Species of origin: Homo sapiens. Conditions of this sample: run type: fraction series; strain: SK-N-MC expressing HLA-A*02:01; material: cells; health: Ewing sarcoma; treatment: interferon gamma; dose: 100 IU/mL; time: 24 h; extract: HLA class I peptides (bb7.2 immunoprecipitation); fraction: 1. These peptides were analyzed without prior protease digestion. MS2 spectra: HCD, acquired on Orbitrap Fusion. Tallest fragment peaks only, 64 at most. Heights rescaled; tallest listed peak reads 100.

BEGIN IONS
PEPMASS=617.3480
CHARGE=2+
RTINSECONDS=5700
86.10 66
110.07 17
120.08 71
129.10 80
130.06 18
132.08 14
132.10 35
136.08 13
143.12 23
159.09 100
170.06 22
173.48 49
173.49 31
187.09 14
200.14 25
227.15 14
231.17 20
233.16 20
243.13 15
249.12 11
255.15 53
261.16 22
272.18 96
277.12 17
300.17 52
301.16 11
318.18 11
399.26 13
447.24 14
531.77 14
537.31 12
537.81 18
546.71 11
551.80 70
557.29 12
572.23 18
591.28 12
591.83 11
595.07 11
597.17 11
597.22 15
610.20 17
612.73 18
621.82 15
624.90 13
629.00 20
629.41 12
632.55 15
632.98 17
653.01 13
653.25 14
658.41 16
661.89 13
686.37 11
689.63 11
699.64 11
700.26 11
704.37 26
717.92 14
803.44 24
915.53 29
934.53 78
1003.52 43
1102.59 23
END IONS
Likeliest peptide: WLFEGEKIVL
Match confidence: almost certain, 99%
Mods: none
Formula: C61H92N12O15
Precursor error: +0.8 ppm
Share of listed intensity explained: 46%
Backbone bonds with an ion: 5 of 9
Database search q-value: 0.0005
Protein's organism: Homo sapiens
Precursor neutral mass: 1232.681 Da
Order not fixed by the main ion series: W1-L2, G5-I8
What each peak is:
132.10 → y1
231.17 → y2
658.41 → y6
934.53 → y8
300.17 → b2
447.24 → b3
1003.52 → b8
1102.59 → b9
551.80 → b9^2
272.18 → a2
233.16 → LF-CO internal
249.12 → FE-CO internal
261.16 → LF internal
277.12 → FE internal
86.10 → imm. L/I
120.08 → imm. F
159.09 → imm. W